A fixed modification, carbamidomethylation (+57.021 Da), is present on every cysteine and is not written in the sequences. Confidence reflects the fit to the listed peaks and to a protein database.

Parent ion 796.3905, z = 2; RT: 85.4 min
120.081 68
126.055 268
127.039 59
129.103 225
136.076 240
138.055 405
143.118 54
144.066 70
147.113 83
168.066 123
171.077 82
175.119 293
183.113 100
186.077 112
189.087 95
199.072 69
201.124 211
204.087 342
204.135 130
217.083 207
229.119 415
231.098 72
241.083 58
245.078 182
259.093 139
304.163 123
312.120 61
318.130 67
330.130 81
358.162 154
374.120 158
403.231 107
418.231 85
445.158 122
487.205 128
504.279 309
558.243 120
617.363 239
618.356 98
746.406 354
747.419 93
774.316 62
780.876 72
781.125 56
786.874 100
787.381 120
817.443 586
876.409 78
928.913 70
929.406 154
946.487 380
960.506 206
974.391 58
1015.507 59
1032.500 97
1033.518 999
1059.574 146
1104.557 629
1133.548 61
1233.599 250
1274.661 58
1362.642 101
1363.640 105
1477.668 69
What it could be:
#1 SETSQVDVQSIDVGK	high, 98%
Modified residues: none; Chemical formula: C65H110N18O28; Calculated mass: 1590.7737 Da; Precursor error: -4.6 ppm; Bond coverage: 8 of 14; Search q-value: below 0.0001; Species: Bombyx mori
Fragment ions: y7 = 746.406, y1-H2O = 129.103, b2 = 217.083, y9 = 960.506, y10 = 1059.574, y2 = 204.135, a2 = 189.087, y4 = 418.231, y1 = 147.113, b2-H2O = 199.072, b3 = 318.130, y12 = 1274.661
Probable co-eluting peptide: LDEEASEAEITVER/2 at m/z 795.88, with y1 = 175.119, b2 = 229.119, y2 = 304.163, b3 = 358.162, y3 = 403.231, b4 = 487.205, y4 = 504.279, b5 = 558.243, y5 = 617.363, b7 = 774.316, y7 = 817.443, y8 = 946.487, y9 = 1033.518, y10 = 1104.557, y11 = 1233.599, y12 = 1362.642, y13 = 1477.668

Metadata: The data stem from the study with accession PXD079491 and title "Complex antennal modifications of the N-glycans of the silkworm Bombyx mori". Origin (species): Bombyx mori. Sample conditions: extract: HILIC glycopeptide enrichment, trypsin in-solution digest. Digestion: trypsin. Instrument: Q Exactive HF (fragmentation by HCD).